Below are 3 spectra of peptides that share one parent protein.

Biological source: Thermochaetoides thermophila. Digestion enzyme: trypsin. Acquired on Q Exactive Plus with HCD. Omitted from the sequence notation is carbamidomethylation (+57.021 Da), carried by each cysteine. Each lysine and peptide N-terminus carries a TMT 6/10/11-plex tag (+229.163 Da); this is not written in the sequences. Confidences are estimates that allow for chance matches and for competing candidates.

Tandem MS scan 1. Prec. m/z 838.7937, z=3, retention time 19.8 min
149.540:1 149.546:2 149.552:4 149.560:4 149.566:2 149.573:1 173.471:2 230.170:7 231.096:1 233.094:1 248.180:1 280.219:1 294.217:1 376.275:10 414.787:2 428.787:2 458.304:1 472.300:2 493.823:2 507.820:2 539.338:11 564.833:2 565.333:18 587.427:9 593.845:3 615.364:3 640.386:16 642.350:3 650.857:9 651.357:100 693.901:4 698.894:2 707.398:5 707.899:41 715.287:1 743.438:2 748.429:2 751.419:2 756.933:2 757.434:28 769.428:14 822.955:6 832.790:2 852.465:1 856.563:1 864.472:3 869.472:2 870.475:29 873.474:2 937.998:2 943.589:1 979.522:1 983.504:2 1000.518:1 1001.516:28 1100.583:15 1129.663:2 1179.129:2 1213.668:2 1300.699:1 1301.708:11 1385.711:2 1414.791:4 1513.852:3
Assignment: KPTASADGDIVMTETYK - 0.99
Fragment annotation:
mz,ion
376.275,y1
539.338,y2
640.386,y3
769.428,y4
870.475,y5
1001.516,y6
1100.583,y7
1213.668,y8
1385.711,y10
587.427,b1
294.217,b1++
856.563,b4
428.787,b4++
943.589,b5
472.300,b5++
507.820,b6++
1129.663,b7
565.333,b7++
593.845,b8++
1301.708,b9
651.357,b9++
1414.791,b10
707.899,b10++
1513.852,b11
757.434,b11++
822.955,b12++
873.474,b13++
937.998,b14++
751.419,y4-H2O
852.465,y5-H2O
983.504,y6-H2O
642.350,b9-H2O++
698.894,b10-H2O++
748.429,b11-H2O++
864.472,b13-H2O++
979.522,b15-H2O++
832.790,parent-H2O+++
231.096,TE internal
233.094,MT internal
230.170,cleaved tag

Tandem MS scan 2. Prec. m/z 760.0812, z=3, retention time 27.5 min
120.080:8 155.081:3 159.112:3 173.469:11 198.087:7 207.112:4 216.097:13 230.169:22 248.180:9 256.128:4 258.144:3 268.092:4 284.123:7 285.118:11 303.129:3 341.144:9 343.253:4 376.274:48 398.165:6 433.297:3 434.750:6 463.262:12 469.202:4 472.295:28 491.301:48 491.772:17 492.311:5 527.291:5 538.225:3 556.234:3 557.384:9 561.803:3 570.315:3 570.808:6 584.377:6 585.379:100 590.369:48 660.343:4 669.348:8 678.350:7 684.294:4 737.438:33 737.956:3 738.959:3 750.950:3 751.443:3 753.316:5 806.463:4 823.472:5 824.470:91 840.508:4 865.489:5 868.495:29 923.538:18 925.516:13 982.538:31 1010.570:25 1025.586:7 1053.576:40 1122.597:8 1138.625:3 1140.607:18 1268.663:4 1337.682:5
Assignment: LEIPGEGGASQSVSFVDK - 0.99
Fragment annotation:
mz,ion
376.274,y1
491.301,y2
590.369,y3
737.438,y4
824.470,y5
923.538,y6
1010.570,y7
1138.625,y8
343.253,b1
472.295,b2
585.379,b3
868.495,b6
925.516,b7
982.538,b8
1053.576,b9
1140.607,b10
1268.663,b11
806.463,y5-H2O
1122.597,b10-H2O
1337.682,b12-H2O
557.384,a3
1025.586,a9
155.081,PG internal
198.087,SQ-H2O internal
216.097,SQ internal
284.123,PGE internal
285.118,SQS-H2O internal
303.129,SQS internal
341.144,PGEG internal
398.165,PGEGG internal
469.202,PGEGGA internal
120.080,Imm-F
230.169,cleaved tag

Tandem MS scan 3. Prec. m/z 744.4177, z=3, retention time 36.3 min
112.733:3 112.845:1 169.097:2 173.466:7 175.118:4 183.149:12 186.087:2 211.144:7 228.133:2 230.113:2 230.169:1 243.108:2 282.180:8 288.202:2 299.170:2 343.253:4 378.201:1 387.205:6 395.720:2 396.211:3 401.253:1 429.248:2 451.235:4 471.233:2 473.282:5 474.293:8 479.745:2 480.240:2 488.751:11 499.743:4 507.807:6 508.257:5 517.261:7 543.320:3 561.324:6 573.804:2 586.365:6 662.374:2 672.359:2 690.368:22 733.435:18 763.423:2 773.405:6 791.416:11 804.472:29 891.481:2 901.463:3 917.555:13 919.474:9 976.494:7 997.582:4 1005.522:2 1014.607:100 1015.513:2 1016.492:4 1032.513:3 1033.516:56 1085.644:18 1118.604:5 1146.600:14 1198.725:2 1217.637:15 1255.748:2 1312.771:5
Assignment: LMSETQGGLAPLAFLNALR - 0.99
Fragment annotation:
mz,ion
175.118,y1
288.202,y2
473.282,y4
586.365,y5
733.435,y6
804.472,y7
917.555,y8
1014.607,y9
507.807,y9++
1085.644,y10
543.320,y10++
1198.725,y11
1255.748,y12
1312.771,y13
343.253,b1
474.293,b2
561.324,b3
690.368,b4
791.416,b5
919.474,b6
976.494,b7
1033.516,b8
1146.600,b9
1217.637,b10
997.582,y9-NH3
672.359,b4-H2O
773.405,b5-H2O
901.463,b6-H2O
1015.513,b8-H2O
1016.492,b8-NH3
662.374,a4
763.423,a5
891.481,a6
1005.522,a8
1118.604,a9
169.097,AP internal
183.149,PL-CO internal
186.087,QG internal
211.144,PL internal
228.133,LN internal
230.113,TQ internal
243.108,QGG internal
282.180,LAP internal
299.170,LNA internal
429.248,PLAF internal
230.169,cleaved tag

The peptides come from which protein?
Ubiquitin carboxyl-terminal hydrolase (CTHT_0011600, G0S0X7, Chaetomium thermophilum).

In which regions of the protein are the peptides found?
LMSETQGGLAPLAFLNALR (163-181), LEIPGEGGASQSVSFVDK (219-236), KPTASADGDIVMTETYK (406-422).

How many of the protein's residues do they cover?
54 of 549 residues covered (10%).